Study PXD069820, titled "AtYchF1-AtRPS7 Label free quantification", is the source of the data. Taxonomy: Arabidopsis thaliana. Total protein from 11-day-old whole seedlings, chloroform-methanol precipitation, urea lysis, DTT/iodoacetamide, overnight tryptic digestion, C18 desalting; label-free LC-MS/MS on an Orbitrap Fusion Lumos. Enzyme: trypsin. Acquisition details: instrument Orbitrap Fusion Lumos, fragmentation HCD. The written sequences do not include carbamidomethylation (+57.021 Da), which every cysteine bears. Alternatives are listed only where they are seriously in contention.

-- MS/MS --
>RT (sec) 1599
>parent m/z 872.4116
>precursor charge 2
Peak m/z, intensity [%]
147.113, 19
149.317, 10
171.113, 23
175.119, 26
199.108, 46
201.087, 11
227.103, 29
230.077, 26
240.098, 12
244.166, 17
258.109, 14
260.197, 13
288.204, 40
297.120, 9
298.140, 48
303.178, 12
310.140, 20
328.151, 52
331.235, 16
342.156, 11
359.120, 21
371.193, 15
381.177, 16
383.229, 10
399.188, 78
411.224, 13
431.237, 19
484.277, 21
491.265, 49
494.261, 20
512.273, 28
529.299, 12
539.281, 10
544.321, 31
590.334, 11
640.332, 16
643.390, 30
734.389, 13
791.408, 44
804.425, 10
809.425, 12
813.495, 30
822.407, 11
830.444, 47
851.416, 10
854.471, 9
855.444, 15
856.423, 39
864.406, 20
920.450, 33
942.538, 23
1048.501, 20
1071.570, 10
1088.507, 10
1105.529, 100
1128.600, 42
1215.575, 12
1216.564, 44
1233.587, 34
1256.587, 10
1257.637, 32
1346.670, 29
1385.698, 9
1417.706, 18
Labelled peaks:
  175.119 y1
  230.077 b2
  303.178 y2
  359.120 b3
  431.237 y3
  544.321 y4
  643.390 y5
  813.495 y7
  942.538 y8
  1071.570 y9
  1128.600 y10
  1257.637 y11
  1385.698 y12
Match: NDEQEGEEGIVLQQR
Match probability: 99%
Elemental formula: C70H114N22O30; Calculated mass: 1742.8071 Da; Precursor mass error: +0.9 ppm; Intensity explained: 20%; Bond coverage: 12 of 14